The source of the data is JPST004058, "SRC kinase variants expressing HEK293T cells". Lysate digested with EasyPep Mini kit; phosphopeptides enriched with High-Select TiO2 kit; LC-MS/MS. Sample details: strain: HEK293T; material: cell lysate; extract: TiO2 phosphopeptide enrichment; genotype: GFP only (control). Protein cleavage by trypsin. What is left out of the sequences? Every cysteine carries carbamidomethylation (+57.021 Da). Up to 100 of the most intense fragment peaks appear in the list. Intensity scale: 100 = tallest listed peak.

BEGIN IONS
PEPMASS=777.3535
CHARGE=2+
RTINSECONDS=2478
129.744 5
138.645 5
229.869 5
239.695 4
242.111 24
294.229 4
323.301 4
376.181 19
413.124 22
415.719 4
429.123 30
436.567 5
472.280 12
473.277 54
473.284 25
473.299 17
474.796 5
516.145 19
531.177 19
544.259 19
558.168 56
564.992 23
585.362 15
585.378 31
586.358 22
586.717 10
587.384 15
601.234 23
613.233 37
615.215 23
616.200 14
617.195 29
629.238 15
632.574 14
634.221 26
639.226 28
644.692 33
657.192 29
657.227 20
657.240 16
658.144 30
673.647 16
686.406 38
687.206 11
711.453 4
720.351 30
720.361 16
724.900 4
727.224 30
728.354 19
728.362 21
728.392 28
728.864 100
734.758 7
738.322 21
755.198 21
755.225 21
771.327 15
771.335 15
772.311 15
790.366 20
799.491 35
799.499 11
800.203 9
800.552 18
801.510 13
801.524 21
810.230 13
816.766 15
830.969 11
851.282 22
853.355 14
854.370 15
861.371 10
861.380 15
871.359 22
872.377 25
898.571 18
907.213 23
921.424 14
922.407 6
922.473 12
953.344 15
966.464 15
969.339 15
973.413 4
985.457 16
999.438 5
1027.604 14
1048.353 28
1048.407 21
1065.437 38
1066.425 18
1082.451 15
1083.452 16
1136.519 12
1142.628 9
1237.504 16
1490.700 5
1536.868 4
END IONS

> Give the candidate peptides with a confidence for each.
DS(+79.97)EDEVLTIPEVK
P(correct): 0.99
Alternatives: -

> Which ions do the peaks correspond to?
ion	m/z
b4-98	429.123
y4	472.280
b5-98	558.168
y5	585.362
b6-98	657.240
y6	686.406
prec-98^2+	728.362
b6	755.225
y7	799.491
b8-98	871.359
y8	898.571
b8	969.339
y9	1027.604
y10	1142.628

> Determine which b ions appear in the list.
b6 and b8.

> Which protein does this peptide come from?
Cation-independent mannose-6-phosphate receptor (IGF2R, P11717), residues 2408 to 2420.